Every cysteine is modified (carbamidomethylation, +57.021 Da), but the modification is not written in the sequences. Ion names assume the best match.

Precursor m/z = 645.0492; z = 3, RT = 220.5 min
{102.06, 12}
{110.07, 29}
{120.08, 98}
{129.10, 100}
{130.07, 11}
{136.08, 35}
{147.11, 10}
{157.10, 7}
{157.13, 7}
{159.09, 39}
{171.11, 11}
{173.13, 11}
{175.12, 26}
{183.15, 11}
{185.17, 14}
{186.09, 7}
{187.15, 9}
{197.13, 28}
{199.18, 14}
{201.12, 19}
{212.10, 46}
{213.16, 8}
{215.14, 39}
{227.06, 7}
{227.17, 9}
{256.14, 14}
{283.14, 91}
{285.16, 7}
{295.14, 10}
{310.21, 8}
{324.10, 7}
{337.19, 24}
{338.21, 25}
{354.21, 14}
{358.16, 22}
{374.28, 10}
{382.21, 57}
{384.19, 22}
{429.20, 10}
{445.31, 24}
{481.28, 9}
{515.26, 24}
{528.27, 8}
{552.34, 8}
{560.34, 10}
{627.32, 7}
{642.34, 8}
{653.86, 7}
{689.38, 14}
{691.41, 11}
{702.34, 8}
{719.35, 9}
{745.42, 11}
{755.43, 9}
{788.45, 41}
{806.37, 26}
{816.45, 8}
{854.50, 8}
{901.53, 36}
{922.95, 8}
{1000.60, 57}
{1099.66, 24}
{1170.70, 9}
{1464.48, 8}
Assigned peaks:
- y1+ +K, 147.11
- y3+ +KV, 374.28
- y4+ +A, 445.31
- y5+ +D, 560.34
- y6+ +E, 689.38
- y7+ +V, 788.45
- y8+ +I, 901.53
- y9+ +V, 1000.60
- y10+ +V, 1099.66
- y11+ +A, 1170.70
- y13++ +PN, 691.41
- b3+ +(-17.03)-QLL, 338.21
- b5+ +LT, 552.34
- y1-H2O+, 129.10
- b7-H2O+, 745.42
- b8-H2O+, 816.45
- a2+, 197.13
- a3+, 310.21
- int(PNA), 283.14
- int(NAV), 285.16
- int(PNAV), 382.21
- int(TPNA), 384.19
- E immonium, 102.06
Assignment: (-17.03)-QLLLTPNAVVIVEDAKVK
Conf.: high, 99%
Alternatives: none close
Modified residues: cyclisation to pyroglutamate on the N-terminus
Molecular formula: C89H153N21O26
Error: -2.0 ppm
Precursor neutral mass: 1932.126 Da
Stretches of unproven order: Q1-L3, L4-T5, P6-N7, K16-V17

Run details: The sample derives from Homo sapiens. Experimental condition: material: primary fibroblasts; treatment: interleukin 1-beta; extract: cytoplasmic fraction; method: Q Exactive, data-dependent, label-free. Proteins were proteolysed with trypsin. Peptides were fragmented with HCD.